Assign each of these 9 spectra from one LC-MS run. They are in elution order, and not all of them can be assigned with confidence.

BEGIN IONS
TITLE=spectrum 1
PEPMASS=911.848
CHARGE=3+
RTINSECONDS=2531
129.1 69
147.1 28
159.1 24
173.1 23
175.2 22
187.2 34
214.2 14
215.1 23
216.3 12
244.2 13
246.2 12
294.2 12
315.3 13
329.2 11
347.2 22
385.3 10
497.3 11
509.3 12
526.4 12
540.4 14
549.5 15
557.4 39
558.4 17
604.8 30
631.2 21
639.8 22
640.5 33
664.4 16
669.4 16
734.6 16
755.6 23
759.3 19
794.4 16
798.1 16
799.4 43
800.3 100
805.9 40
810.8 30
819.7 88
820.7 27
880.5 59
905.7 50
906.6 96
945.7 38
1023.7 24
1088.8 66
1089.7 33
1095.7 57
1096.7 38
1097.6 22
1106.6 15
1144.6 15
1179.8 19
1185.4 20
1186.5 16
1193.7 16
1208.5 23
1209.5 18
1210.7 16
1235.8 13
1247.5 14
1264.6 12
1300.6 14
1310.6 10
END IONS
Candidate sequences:
- RIEAEEAIKGLNGQKPLGAAEPITVK as its M+1 isotope, 90%
Matched intensity: 37%; Bonds covered: 8 of 25; Measured neutral mass: 2732.522 Da (M+1 peak)
Marked peaks: 129.1: a1 or y1-H2O, 147.1: y1, 246.2: y2, 329.2: y3-H2O, 347.2: y3, 549.5: b10++, 557.4: y5, 558.4: y5 isotope, 669.4: y6-NH3 or y20+++, 755.6: b14++, 799.4: b7, 819.7: b15++, 905.7: precursor-H2O+++, 1023.7: b9-NH3, 1088.8: b21++, 1095.7: y11, 1096.7: y11 isotope, 1193.7: b23++ or b11-NH3

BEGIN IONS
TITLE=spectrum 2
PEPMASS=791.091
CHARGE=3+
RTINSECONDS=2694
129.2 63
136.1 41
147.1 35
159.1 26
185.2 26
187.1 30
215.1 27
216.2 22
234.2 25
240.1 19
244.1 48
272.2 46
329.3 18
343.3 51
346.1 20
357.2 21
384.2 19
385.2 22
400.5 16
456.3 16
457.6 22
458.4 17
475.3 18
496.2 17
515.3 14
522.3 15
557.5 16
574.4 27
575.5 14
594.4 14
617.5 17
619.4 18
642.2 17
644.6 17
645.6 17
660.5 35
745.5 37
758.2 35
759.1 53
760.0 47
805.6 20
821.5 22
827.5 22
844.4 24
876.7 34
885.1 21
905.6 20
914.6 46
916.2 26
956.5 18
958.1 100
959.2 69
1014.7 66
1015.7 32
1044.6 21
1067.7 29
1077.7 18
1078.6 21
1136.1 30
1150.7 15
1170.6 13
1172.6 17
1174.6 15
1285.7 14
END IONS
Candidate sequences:
- VDQLSGEQEVLKGELEAAKQAK as its M+1 isotope, 99%
Matched intensity: 37%; Bonds covered: 12 of 21; Measured neutral mass: 2370.251 Da (M+1 peak)
Marked peaks: 129.2: y1-H2O, 147.1: y1, 187.1: a2, 215.1: b2, 329.3: y3-NH3, 343.3: b3, 346.1: y3, 456.3: b4 or y4-H2O, 515.3: a5, 745.5: y7, 821.5: y15++, 914.6: y17++, 958.1: y18++, 1014.7: y19++, 1044.6: y10, 1078.6: y20++, 1136.1: y21++, 1172.6: y11, 1285.7: y12

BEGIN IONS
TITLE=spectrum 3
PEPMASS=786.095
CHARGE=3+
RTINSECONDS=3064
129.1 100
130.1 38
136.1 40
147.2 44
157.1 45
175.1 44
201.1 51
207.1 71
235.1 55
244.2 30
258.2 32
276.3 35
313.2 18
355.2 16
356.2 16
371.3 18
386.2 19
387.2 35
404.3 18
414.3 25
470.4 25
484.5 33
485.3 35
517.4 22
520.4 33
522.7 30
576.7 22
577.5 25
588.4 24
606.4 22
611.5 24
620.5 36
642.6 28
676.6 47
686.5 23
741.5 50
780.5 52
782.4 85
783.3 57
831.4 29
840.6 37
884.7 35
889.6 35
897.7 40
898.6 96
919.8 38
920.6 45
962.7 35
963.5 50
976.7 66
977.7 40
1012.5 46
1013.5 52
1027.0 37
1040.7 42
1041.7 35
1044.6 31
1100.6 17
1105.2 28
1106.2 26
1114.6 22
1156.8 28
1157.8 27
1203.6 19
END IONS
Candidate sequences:
- RRLEGQVEALSLEASQALQEK as its M+1 isotope, 99%
Matched intensity: 32%; Bonds covered: 11 of 20; Measured neutral mass: 2355.263 Da (M+1 peak)
Marked peaks: 129.1: a1 or y1-H2O, 147.2: y1, 157.1: b2++, 276.3: y2, 313.2: b2, 386.2: y3-H2O, 404.3: y3, 414.3: b11+++, 517.4: y4, 520.4: b9++, 576.7: b10++, 588.4: y5, 611.5: b11-H2O++, 620.5: b11++, 741.5: b13++, 884.7: b16++, 919.8: b17++, 976.7: b18++, 1040.7: b19++, 1100.6: y20++, 1105.2: b20++, 1203.6: y11

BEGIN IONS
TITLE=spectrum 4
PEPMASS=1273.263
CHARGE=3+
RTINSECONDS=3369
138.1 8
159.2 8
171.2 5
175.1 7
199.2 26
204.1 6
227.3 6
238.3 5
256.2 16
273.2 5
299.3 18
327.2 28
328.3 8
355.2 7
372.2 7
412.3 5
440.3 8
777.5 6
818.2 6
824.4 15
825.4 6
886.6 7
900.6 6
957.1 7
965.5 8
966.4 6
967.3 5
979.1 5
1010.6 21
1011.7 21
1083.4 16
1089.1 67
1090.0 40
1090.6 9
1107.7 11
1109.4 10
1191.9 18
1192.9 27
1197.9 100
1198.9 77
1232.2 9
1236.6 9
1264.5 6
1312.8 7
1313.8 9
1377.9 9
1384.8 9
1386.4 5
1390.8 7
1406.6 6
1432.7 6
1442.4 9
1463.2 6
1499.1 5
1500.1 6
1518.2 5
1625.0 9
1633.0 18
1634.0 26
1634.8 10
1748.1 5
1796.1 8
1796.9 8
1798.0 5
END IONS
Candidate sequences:
- LIPTGAPGNNEQYNMGMVGTHGLETSHADTFGGSISR as its M+1 isotope, 70%
- LIPTGAPGNNEQYN[Deamidated]MGMVGTHGLETSHADTFGGSISR, 15%
A deamidated peptide is hard to tell from a heavier isotope of the unmodified one.
Measured neutral mass: 3816.767 Da (M+1 peak)
Marked peaks for the leading candidate: 175.1: y1, 199.2: a2, 227.3: b2, 818.2: y16++, 824.4: y8, 825.4: y8 isotope, 886.6: y17++, 965.5: y19++, 1010.6: y10, 1089.1: y31+++, 1109.4: y22++, 1197.9: y35+++, 1432.7: y27-H2O++, 1499.1: y28++, 1633.0: y31++, 1796.1: y35++

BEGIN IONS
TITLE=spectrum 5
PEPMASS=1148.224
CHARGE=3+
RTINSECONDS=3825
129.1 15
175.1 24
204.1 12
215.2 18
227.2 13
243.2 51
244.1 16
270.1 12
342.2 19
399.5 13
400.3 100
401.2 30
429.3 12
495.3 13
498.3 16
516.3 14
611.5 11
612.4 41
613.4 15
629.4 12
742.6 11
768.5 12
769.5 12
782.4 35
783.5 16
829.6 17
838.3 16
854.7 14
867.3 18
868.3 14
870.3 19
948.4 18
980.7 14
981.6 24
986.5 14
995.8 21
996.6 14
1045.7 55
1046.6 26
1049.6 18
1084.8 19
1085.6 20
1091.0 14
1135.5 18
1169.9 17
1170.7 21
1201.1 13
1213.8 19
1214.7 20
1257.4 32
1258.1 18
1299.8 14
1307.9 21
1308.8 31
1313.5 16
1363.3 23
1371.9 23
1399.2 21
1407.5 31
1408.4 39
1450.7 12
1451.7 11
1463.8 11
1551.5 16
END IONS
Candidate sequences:
- LEVSSLAQTSSAVASSTDGSIHTESVDGIPDPQR as its M+1 isotope, 75%
- LEVSSLAQ[Deamidated]TSSAVASSTDGSIHTESVDGIPDPQR, 10%
A deamidated peptide is hard to tell from a heavier isotope of the unmodified one.
Measured neutral mass: 3441.650 Da (M+1 peak)
Marked peaks for the leading candidate: 175.1: y1, 215.2: a2, 243.2: b2, 342.2: b3, 400.3: y3, 401.2: y3 isotope, 429.3: b4, 498.3: b5-H2O or y4-NH3, 516.3: b5, 611.5: b6-H2O, 612.4: y5, 613.4: y5 isotope, 629.4: b6, 782.4: y7, 783.5: y7 isotope, 854.7: y16++, 1049.6: y20++, 1213.8: y24++, 1214.7: b25-H2O++, 1257.4: y25++, 1307.9: y26++, 1313.5: y12, 1371.9: y27++, 1407.5: y28++, 1450.7: y13, 1451.7: y13 isotope, 1463.8: y29++

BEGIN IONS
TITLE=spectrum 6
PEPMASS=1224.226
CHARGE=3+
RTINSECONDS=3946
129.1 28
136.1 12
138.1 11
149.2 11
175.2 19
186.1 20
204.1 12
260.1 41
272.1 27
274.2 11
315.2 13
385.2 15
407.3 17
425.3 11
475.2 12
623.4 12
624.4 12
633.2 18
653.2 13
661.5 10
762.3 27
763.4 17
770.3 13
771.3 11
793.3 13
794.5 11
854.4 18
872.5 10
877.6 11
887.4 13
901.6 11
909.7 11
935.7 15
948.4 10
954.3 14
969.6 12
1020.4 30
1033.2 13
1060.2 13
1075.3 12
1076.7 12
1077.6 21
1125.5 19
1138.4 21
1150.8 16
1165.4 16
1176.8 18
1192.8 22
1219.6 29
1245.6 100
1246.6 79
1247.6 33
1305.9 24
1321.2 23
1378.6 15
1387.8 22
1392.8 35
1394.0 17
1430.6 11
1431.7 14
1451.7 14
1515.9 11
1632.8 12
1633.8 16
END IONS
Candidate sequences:
- MQFSFEEYEKAQNPAYFEGKPASLDEGAMAGAR as its M+1 isotope, 70%
- MQFSFEEYEKAQ[Deamidated]NPAYFEGKPASLDEGAMAGAR, 10%
- MQFSFEEYEKAQN[Deamidated]PAYFEGKPASLDEGAMAGAR, 5%
Measured neutral mass: 3669.656 Da (M+1 peak)
Marked peaks for the leading candidate: 136.1: Y immonium, 175.2: y1, 260.1: b2, 407.3: b3, 623.4: y13++ or b5-H2O, 624.4: y18+++ or b5-NH3, 633.2: y7, 762.3: y8, 763.4: y8 isotope, 770.3: b6, 854.4: y17++, 877.6: y9, 935.7: y18++, 1076.7: y21++, 1077.6: y11, 1245.6: y13, 1246.6: y13 isotope, 1430.6: y15, 1632.8: b13

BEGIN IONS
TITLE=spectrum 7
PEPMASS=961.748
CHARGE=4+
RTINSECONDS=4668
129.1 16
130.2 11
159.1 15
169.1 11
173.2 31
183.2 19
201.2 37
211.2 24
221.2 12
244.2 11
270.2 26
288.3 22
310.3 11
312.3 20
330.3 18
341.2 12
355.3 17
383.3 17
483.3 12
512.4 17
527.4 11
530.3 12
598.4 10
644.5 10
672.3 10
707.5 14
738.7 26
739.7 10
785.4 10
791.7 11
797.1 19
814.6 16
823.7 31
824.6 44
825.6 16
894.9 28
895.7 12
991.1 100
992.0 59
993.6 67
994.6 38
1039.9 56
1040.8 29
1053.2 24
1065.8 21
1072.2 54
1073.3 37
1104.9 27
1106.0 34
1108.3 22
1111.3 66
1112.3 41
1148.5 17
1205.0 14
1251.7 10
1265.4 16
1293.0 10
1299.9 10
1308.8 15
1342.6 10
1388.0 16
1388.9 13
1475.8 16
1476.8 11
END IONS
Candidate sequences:
- SLSLEVGGEPVGTSGSGIHPPSLAHPGAWAPGPPPYLPR as its M+2 isotope, 90%
Matched intensity: 45%; Bonds covered: 12 of 38; Measured neutral mass: 3842.963 Da (M+2 peak)
Marked peaks: 159.1: W immonium, 173.2: a2, 183.2: b2-H2O, 201.2: b2, 270.2: b3-H2O, 288.3: b3, 383.3: b4-H2O, 512.4: b5-H2O, 530.3: b5, 738.7: y14++, 991.1: y19++ or y30+++, 993.6: y9, 994.6: y9 isotope, 1039.9: y20++, 1053.2: y32+++, 1072.2: y33+++, 1108.3: y21++, 1265.4: y25++, 1299.9: y26-H2O++, 1308.8: y26++, 1388.0: y28++, 1475.8: y14, 1476.8: y14 isotope

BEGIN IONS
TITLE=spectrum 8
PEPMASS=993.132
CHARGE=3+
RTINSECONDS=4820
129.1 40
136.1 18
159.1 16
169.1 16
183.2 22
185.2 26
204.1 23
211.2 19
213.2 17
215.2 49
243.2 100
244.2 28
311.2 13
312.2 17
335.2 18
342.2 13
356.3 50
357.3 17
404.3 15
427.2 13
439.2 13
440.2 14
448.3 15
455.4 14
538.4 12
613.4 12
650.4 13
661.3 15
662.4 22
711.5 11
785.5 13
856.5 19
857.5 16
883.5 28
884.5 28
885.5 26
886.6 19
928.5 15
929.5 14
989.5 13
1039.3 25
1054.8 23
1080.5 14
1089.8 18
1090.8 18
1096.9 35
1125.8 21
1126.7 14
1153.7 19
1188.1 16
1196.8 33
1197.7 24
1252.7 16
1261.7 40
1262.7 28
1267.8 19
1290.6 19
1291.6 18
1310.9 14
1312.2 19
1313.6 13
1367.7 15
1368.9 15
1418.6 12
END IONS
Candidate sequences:
- LELVESLDSDEVDLKSGYMSDSDLMGK as its M+2 isotope, 99%
Matched intensity: 39%; Bonds covered: 12 of 26; Measured neutral mass: 2976.374 Da (M+2 peak)
Marked peaks: 129.1: y1-H2O, 136.1: Y immonium, 204.1: y2, 215.2: a2, 243.2: b2, 335.2: y3, 356.3: b3, 357.3: b3 isotope, 448.3: y4, 455.4: b4, 650.4: y6, 1039.3: y19++, 1096.9: y20++, 1196.8: y22++, 1290.6: y12, 1291.6: y12 isotope, 1310.9: y24++, 1312.2: b24-H2O++, 1418.6: y13

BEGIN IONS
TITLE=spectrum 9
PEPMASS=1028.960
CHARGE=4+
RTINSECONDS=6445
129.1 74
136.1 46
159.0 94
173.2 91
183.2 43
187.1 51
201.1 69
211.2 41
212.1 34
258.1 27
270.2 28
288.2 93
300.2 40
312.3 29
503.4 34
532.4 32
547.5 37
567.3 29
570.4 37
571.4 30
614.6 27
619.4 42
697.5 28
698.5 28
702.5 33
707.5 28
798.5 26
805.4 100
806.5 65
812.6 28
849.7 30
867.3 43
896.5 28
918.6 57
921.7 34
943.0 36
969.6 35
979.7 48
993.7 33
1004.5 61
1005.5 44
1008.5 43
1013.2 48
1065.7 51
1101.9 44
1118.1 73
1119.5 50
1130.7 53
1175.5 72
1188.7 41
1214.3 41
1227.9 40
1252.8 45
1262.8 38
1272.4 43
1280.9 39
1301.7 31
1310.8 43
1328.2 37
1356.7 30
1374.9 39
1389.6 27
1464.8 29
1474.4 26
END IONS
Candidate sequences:
- SVLSSEVSSGTEAEEEDDGMNDLNHEVMSLIWSEDLR as its M+3 isotope, 70%
- SVLSSEVSSGTEAEEEDDGMNDLN[Deamidated]HEVMSLIWSEDLR as its M+2 isotope, 15%
A deamidated peptide is hard to tell from a heavier isotope of the unmodified one.
Measured neutral mass: 4111.811 Da (M+3 peak)
Marked peaks for the leading candidate: 159.0: W immonium, 187.1: b2, 270.2: y2-H2O, 288.2: y2, 300.2: b3, 532.4: y4, 619.4: y5, 702.5: b7, 805.4: y6, 806.5: y6 isotope, 918.6: y7, 1101.9: y18++, 1474.4: y25++

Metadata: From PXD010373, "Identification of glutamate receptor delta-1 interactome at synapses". Material from Mus musculus was analysed. The sample: strain: Swiss; material: brain synaptic membrane fraction; time: postnatal day 15; extract: immunoprecipitation, on-bead tryptic digest. Enzyme: trypsin. Instrument used: Orbitrap Fusion Lumos. Fragmentation used: HCD. The fragment scans are low resolution (about ±0.5 m/z).